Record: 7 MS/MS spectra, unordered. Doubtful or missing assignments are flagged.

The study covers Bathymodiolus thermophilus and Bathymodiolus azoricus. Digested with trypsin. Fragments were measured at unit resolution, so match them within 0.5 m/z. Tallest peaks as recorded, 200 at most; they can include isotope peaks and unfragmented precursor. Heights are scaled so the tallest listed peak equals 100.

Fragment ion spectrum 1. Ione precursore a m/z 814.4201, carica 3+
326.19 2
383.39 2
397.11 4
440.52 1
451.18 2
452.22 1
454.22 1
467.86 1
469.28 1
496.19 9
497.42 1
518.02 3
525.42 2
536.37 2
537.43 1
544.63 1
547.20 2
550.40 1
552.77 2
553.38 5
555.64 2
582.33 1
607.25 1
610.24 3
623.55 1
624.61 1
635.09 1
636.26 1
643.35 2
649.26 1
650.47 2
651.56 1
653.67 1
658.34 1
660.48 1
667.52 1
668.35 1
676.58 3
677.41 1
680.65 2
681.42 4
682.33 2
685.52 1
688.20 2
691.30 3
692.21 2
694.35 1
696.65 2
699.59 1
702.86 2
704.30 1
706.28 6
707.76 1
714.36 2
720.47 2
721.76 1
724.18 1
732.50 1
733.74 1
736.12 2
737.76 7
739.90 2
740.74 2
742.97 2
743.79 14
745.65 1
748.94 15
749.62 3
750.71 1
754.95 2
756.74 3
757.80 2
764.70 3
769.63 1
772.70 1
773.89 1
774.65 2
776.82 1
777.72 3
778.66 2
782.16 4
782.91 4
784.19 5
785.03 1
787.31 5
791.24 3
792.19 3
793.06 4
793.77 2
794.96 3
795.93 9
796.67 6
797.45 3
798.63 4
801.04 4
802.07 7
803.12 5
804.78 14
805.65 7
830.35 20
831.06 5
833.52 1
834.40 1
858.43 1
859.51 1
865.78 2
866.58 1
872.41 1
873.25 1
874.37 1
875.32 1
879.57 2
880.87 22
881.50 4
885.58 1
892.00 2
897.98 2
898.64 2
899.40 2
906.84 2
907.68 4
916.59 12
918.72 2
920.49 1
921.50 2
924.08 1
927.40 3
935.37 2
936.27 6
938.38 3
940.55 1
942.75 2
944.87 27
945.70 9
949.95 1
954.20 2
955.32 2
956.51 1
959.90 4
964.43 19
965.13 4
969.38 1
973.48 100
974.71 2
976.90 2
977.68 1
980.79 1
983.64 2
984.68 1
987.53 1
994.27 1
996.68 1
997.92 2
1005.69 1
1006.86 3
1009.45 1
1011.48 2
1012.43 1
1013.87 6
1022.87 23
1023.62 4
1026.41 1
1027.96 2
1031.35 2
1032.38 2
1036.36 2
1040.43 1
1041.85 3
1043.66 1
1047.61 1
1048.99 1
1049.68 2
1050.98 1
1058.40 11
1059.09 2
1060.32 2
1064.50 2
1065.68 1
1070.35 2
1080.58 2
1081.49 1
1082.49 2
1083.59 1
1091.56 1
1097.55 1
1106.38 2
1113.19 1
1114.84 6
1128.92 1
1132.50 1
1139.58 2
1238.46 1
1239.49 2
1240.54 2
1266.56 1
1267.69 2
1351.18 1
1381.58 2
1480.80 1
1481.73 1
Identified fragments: 691.30 y13++ | 748.94 y14++ +N[+0.9840] | 830.35 y15++ +Y | 880.87 y16++ +T | 916.59 y17++ +A | 944.87 y18++ +G | 973.48 y19++ +G | 1022.87 y20++ +V | 1058.40 y21++ +A | 743.79 y22+++ +L | 496.19 b5 | 553.38 b6 +G | 681.42 b8 +GA | 964.43 y19-H2O++ | 682.33 b8 M+1
Leading candidate: VLLAVGGATYN[+0.9840]NWSALANNAGAHR
Est. probability: 0.70
Also possible: VLLAVGGATYNNWSALANN[+0.9840]AGAHR 0.10; VLLAVGGATYNNWSALAN[+0.9840]NAGAHR 0.10
The fragments leave the site open.

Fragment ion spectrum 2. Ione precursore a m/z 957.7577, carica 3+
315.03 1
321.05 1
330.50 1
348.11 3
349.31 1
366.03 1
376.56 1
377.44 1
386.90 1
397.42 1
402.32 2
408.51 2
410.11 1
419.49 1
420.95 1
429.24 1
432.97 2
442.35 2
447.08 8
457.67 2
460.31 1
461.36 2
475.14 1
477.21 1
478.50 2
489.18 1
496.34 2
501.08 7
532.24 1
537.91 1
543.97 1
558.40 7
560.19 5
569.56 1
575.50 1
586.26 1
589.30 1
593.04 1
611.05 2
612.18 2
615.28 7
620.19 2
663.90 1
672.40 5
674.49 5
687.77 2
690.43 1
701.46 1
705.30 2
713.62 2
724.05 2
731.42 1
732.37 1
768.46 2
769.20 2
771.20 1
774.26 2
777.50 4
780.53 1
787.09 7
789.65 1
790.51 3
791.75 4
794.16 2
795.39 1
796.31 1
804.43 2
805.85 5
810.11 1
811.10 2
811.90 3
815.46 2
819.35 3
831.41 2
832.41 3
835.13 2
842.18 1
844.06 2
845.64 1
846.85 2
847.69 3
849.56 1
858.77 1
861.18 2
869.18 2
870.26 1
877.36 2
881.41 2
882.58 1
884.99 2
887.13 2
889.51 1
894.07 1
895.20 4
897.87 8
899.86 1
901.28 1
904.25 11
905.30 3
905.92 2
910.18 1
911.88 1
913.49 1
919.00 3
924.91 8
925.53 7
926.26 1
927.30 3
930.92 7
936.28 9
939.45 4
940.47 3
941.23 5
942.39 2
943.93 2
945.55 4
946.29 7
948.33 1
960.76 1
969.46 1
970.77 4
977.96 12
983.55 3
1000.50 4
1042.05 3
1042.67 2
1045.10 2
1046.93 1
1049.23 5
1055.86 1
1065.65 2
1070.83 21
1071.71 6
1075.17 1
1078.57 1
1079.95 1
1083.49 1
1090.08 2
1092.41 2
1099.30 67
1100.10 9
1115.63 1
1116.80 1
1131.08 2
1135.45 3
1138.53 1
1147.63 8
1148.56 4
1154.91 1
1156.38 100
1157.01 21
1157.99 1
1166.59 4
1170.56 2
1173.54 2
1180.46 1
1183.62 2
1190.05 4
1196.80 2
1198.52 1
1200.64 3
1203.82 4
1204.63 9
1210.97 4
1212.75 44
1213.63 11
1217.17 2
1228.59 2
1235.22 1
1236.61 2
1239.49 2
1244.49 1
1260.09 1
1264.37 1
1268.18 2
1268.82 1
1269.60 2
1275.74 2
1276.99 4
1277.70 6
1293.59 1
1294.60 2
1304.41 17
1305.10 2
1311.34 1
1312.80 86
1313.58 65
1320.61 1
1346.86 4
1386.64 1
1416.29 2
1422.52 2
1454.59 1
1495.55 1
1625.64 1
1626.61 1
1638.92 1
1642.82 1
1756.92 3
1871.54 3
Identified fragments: 1000.50 y8 | 1228.59 y10 +ID | 846.85 y14++ | 904.25 y15++ +N[+0.9840] | 977.96 y16++ +F | 1042.67 y17++ +E | 1070.83 y18++ +G | 1099.30 y19++ +G | 1156.38 y20++ +N | 1212.75 y21++ +I | 1277.70 y22++ +E | 1312.80 y23++ +A | 447.08 b4 | 560.19 b5 +I | 674.49 b6 +N | 1294.60 b12 | 1756.92 b16 | 936.28 b17++ +D | 1304.41 y23-H2O++ or y23-NH3++
Leading candidate: VM[+15.9949]AEINGGEFN[+0.9840]DYADIDNAPEERER
Est. probability: 0.90
Also possible: none in contention
PTMs: oxidation on M2 and deamidation on N11
Matched intensity: 45%
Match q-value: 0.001

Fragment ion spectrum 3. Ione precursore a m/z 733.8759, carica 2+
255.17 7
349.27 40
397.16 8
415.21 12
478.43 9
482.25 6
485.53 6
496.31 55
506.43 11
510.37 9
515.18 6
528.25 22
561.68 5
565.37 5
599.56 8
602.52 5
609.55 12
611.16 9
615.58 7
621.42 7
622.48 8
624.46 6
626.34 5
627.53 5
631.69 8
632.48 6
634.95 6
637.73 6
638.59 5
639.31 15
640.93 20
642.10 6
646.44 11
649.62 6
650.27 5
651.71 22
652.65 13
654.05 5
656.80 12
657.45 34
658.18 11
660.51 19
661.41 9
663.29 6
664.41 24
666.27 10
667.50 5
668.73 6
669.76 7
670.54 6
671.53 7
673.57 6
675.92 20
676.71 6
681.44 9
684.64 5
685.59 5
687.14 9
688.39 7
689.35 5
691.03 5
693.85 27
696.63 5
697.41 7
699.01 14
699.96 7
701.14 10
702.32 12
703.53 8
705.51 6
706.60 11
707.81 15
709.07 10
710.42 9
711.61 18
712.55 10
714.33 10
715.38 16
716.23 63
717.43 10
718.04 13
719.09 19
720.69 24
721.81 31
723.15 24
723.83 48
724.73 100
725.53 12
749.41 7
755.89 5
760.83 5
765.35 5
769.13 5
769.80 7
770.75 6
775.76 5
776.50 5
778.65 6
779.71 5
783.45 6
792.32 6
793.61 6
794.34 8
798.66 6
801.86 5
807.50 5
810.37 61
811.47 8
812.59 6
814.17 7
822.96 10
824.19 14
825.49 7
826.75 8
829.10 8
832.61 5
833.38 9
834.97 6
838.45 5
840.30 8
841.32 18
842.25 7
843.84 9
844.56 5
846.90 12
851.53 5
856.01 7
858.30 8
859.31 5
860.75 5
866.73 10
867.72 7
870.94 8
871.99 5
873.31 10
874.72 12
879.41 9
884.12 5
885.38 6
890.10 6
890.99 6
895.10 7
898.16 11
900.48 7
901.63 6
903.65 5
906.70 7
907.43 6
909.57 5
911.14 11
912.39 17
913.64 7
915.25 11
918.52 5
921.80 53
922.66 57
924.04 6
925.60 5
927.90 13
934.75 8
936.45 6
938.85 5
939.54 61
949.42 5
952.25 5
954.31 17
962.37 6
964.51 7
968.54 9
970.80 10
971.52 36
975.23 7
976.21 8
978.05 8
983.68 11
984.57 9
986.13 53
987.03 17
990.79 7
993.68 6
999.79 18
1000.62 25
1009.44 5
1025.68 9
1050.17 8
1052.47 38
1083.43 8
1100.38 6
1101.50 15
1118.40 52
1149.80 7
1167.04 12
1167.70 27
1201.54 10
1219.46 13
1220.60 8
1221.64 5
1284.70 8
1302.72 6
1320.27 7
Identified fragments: 349.27 y3 +TTK | 496.31 y4 +F | 609.55 y5 +I | 810.37 y7 +SN | 939.54 y8 +E | 1052.47 y9 +L | 1167.70 y10 +D | 640.93 y11++ +L | 415.21 b4 | 528.25 b5 +L | 657.45 b6 +E | 858.30 b8 +SN | 971.52 b9 +I | 1118.40 b10 +F | 1219.46 b11 +T | 397.16 b4-H2O | 510.37 b5-H2O | 639.31 b6-H2O | 841.32 b8-NH3 | 1101.50 b10-NH3 | 1201.54 b11-H2O | 1302.72 b12-H2O | 724.73 prec-H2O++ | 811.47 y7 M+1 | 842.25 b8-NH3 M+1 | 859.31 b8 M+1 | 1220.60 b11 M+1
Leading candidate: N[+0.9840]ALDLESNIFTTK
Est. probability: 0.99
Also possible: none in contention
PTMs: deamidation on N1
Matched intensity: 29%
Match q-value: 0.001

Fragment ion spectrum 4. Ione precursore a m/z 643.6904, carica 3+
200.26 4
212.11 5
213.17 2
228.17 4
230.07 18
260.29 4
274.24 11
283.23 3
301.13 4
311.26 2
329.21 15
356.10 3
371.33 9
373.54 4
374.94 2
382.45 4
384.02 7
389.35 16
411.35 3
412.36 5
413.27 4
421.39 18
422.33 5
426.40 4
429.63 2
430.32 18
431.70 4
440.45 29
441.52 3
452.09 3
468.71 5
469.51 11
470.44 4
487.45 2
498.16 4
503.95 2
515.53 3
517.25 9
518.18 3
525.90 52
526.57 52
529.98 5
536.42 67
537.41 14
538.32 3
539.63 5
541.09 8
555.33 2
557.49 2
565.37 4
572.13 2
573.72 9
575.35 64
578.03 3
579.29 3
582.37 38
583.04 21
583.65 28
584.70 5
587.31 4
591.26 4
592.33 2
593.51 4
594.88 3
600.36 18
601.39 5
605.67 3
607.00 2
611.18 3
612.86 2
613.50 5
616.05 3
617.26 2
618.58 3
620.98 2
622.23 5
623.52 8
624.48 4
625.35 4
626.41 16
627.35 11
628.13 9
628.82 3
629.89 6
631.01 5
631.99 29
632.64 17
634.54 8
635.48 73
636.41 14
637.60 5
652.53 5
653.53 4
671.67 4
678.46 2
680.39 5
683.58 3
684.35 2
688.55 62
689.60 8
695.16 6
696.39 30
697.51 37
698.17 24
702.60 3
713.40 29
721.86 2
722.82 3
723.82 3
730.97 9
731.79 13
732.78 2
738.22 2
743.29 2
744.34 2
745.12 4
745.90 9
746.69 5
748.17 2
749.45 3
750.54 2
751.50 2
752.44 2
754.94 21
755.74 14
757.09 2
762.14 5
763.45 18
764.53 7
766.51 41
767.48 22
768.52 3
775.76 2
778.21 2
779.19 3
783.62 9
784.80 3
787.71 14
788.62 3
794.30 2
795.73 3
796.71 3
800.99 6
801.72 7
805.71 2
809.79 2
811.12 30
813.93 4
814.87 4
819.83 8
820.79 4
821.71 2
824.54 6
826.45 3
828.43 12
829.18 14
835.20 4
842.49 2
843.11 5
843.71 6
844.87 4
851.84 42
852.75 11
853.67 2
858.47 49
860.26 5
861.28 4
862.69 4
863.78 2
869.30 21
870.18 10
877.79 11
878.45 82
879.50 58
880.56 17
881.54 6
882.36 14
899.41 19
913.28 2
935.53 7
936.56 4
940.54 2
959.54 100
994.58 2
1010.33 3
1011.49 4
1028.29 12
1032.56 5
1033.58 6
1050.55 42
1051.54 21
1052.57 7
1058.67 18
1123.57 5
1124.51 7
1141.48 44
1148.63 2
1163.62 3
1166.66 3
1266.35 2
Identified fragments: 274.24 y2 +VR | 421.39 y3 +F | 536.42 y4 +D | 635.48 y5 +V | 763.45 y6 +Q | 878.45 y7 +D | 935.53 y8 +G | 1050.55 y9 +N[+0.9840] | 525.90 y9++ | 1163.62 y10 +L | 582.37 y10++ | 730.97 y13++ +PSL | 787.71 y14++ +L | 851.84 y15++ +K | 228.17 b2 +NL | 469.51 b4 +KL | 766.51 b7 +PSL | 440.45 b8++ +L | 994.58 b9 +N[+0.9840] | 526.57 b10++ +G | 1166.66 b11 +D | 697.51 b13++ +QV | 754.94 b14++ +D | 828.43 b15++ +F | 688.55 b13-H2O++ | 745.90 b14-H2O++ | 422.33 y3 M+1 | 470.44 b4 M+1 | 537.41 y4 M+1 | 764.53 y6 M+1 | 767.48 b7 M+1 | 936.56 y8 M+1
Leading candidate: NLKLPSLLN[+0.9840]GDQVDFVR
Est. probability: 0.95
Also possible: none in contention
PTMs: deamidation on N9
Matched intensity: 37%
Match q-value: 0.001

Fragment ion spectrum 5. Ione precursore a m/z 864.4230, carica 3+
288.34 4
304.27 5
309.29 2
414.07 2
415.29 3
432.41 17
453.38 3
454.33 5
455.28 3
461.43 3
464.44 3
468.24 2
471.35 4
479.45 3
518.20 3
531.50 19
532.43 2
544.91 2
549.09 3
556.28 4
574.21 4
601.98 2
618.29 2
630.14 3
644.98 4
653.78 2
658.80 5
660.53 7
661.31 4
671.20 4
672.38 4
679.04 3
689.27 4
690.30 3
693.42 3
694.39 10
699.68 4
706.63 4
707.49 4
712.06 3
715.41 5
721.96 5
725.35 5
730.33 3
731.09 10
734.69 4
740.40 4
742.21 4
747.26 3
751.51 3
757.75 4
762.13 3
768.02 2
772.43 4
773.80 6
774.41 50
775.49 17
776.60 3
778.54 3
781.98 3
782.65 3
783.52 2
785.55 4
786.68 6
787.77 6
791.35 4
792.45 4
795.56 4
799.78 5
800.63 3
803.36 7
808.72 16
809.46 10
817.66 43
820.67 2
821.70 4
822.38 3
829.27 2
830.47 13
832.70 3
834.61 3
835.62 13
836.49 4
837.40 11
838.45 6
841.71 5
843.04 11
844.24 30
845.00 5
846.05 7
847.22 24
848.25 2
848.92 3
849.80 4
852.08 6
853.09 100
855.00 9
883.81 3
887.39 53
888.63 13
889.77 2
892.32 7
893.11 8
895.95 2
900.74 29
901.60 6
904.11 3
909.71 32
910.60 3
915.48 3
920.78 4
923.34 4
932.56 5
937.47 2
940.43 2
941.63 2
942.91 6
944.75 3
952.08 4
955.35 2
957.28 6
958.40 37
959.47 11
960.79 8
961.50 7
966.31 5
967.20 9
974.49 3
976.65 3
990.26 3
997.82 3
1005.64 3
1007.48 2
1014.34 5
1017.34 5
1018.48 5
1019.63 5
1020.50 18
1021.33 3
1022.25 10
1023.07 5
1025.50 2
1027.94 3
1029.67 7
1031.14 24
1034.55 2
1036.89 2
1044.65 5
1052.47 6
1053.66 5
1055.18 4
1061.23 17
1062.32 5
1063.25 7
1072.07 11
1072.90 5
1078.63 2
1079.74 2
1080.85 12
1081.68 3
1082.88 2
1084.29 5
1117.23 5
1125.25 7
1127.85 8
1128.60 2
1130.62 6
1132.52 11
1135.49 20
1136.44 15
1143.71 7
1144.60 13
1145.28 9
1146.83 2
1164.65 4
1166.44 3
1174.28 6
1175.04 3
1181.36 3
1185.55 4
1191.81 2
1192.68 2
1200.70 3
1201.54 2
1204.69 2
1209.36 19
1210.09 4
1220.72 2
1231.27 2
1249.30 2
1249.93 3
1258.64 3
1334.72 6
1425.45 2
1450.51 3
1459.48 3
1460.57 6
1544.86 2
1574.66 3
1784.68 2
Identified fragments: 1130.62 y10 | 731.09 y14++ | 909.71 y18++ | 1145.28 y23++ | 1209.36 y24++ +Q | 830.47 y25+++ +A | 772.43 b8 | 1020.50 b21-H2O++
Leading candidate: TAQDAVDAAGDNATSAQKQTLDAAQK via the M+2 peak
Est. probability: 0.35
Also possible: none in contention

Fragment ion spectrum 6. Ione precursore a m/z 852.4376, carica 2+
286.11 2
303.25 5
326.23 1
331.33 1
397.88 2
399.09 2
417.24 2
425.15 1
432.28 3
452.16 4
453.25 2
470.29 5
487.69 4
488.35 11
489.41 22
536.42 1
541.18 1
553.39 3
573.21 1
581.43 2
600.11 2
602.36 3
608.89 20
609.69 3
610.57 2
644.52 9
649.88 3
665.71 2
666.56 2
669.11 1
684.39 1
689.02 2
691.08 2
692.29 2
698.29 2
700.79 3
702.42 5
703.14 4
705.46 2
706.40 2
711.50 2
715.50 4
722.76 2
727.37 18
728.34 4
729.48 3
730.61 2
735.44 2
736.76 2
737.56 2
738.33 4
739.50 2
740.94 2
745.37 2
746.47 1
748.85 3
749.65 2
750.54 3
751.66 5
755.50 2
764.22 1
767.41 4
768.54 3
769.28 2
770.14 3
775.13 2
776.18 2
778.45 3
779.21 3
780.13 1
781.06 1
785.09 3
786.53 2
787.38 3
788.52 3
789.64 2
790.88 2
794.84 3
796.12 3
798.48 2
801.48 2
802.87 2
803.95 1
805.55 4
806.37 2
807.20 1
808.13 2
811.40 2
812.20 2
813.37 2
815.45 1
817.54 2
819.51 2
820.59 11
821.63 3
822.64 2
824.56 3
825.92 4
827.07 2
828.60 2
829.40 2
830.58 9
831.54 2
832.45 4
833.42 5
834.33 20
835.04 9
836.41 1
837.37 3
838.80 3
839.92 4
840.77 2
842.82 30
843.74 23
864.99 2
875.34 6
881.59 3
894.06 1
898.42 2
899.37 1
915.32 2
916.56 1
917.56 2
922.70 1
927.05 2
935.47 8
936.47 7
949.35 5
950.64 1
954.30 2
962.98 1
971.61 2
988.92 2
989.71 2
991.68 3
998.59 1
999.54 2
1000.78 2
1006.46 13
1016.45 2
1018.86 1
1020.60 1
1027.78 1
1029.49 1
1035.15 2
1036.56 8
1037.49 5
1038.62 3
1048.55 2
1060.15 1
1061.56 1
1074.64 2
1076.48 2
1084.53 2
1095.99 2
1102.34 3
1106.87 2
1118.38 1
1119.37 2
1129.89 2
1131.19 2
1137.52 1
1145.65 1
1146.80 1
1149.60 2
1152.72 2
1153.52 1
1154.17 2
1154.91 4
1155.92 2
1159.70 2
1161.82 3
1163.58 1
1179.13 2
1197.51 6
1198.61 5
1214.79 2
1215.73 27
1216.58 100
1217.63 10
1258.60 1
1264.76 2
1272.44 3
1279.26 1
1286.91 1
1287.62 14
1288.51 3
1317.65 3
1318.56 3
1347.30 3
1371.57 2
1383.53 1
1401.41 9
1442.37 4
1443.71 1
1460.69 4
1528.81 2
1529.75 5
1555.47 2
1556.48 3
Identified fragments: 303.25 y3 +GAR | 432.28 y4 +E | 489.41 y5 +G | 602.36 y6 +I | 715.50 y7 +L | 1006.46 y10 +GSM[+15.9949] | 1216.58 y12 +PL | 608.89 y12++ | 1287.62 y13 +A | 644.52 y13++ | 488.35 b5 | 1215.73 b12 | 1529.75 b16 | 470.29 b5-H2O | 738.33 b8-NH3 | 727.37 a8 | 739.50 b8-NH3 M+1 | 1217.63 y12 M+1 | 1288.51 y13 M+1
Leading candidate: N[+0.9840]STLAPLGSM[+15.9949]LIGEGAR
Est. probability: 0.99
Also possible: none in contention
PTMs: deamidation on N1 and oxidation on M10
Matched intensity: 35%
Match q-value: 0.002

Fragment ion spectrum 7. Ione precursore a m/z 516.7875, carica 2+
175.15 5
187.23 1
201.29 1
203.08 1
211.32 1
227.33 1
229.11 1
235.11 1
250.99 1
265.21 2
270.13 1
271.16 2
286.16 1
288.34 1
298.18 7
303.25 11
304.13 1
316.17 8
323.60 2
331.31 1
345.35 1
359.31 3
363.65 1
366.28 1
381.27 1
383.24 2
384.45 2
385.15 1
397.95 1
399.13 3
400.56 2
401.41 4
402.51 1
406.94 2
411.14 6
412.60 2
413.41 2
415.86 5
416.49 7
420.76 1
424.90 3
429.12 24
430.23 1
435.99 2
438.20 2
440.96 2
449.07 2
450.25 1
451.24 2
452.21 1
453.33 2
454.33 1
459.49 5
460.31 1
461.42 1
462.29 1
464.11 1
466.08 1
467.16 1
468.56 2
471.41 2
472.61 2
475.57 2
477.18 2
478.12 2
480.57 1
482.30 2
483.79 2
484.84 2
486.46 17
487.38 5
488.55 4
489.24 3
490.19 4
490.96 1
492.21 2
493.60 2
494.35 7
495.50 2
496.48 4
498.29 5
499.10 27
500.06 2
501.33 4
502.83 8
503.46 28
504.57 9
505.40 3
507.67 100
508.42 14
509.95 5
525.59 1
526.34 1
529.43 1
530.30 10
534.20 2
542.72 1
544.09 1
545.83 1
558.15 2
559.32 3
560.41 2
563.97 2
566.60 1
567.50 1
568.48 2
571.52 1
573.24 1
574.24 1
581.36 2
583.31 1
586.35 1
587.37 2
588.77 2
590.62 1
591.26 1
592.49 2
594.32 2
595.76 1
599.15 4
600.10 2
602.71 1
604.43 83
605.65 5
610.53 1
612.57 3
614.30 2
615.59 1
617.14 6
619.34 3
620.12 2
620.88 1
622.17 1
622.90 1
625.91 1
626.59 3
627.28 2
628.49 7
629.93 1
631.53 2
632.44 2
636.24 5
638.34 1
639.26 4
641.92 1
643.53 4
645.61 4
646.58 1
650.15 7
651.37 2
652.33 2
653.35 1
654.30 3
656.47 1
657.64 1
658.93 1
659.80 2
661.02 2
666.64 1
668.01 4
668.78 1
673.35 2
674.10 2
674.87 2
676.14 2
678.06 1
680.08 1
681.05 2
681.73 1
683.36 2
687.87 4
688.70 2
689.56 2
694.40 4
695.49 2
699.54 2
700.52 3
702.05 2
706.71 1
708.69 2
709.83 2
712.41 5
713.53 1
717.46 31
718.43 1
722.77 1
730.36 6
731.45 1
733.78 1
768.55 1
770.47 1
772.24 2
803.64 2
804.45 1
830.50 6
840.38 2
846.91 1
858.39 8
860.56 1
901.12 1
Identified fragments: 303.25 y2 +QR | 503.46 y4 +SL | 604.43 y5 +T | 717.46 y6 +L | 316.17 b3 +N[+0.9840]SL | 429.12 b4 +L | 530.30 b5 +T | 730.36 b7 +SL | 858.39 b8 +Q | 298.18 b3-H2O | 411.14 b4-H2O | 712.41 b7-H2O | 507.67 prec-H2O++ | 430.23 b4 M+1 | 504.57 y4 M+1 | 713.53 b7-H2O M+1 | 718.43 y6 M+1 | 731.45 b7 M+1
Leading candidate: N[+0.9840]SLLTSLQR
Est. probability: 0.99
Also possible: none in contention
PTMs: deamidation on N1
Matched intensity: 44%
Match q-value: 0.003